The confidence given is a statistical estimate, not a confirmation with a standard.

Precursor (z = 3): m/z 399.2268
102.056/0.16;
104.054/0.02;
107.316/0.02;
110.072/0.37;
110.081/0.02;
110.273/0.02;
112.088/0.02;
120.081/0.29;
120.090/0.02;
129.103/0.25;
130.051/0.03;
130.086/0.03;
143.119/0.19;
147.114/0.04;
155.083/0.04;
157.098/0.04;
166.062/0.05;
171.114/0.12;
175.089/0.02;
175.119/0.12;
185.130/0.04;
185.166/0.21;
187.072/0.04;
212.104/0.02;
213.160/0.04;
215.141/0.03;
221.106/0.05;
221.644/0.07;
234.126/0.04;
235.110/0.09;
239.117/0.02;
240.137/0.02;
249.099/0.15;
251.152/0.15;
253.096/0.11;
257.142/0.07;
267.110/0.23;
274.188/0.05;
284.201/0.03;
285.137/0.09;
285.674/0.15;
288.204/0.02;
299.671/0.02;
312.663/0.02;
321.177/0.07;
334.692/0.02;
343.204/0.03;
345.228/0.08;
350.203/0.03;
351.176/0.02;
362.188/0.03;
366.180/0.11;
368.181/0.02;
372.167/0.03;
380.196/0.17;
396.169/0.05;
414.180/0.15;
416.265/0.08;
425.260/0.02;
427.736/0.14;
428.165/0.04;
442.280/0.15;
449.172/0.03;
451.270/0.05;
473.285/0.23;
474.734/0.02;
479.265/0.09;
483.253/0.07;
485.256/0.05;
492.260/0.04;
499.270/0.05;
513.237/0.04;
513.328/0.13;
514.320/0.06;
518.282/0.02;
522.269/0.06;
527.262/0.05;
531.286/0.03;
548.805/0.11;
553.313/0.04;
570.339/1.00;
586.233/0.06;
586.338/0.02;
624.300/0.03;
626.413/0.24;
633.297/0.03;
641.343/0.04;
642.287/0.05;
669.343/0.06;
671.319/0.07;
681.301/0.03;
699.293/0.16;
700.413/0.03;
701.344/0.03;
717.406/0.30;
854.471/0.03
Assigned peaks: y1 175.12, y2 274.19, y3 345.23, y4 416.27, y5 473.29, y6 570.34, y6++ 285.67, y7 717.41, y8 854.47, y8++ 427.74, y9++ 492.26, y10++ 548.81, b2 213.16, b4 479.27, b4++ 240.14, y6-NH3 553.31, y9-H2O++ 483.25, a2 185.17, a4 451.27, internal-AV-CO 143.12, internal-PG 155.08, internal-AV 171.11, internal-EH-CO 239.12, internal-EH-H2O 249.10, internal-HF-CO 257.14, internal-EH 267.11, internal-HF 285.14, internal-LEH 380.20, internal-EHF-H2O 396.17, internal-EHF 414.18, internal-LEHF 527.26, immonium E 102.06, immonium H 110.07, immonium R-NH3 112.09, immonium F 120.08
Proposed sequence: VLEHFPGAAVR
How sure: secure, 99%
Alternative assignments: none found
Modified residues: none | Error: +6.4 ppm | Explained intensity: 61% | Bonds covered: 10 of 10 | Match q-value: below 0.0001 | Measured neutral mass: 1194.659 Da | Residues the ladder does not order: none

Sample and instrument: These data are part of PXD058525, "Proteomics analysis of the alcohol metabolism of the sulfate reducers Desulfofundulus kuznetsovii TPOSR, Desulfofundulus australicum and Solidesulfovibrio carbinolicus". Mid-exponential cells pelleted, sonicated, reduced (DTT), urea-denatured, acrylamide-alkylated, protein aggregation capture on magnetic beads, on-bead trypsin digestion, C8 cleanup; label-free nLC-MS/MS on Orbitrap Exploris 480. Conditions of this sample: material: cells; genotype: wild type; treatment: electron donor: methanol; dose: 20 mM; medium: sulfate basal medium with cobalt and vitamin B12; time: mid-exponential phase. Proteolysis was carried out with trypsin. Fragmentation: HCD; instrument: Orbitrap Exploris 480.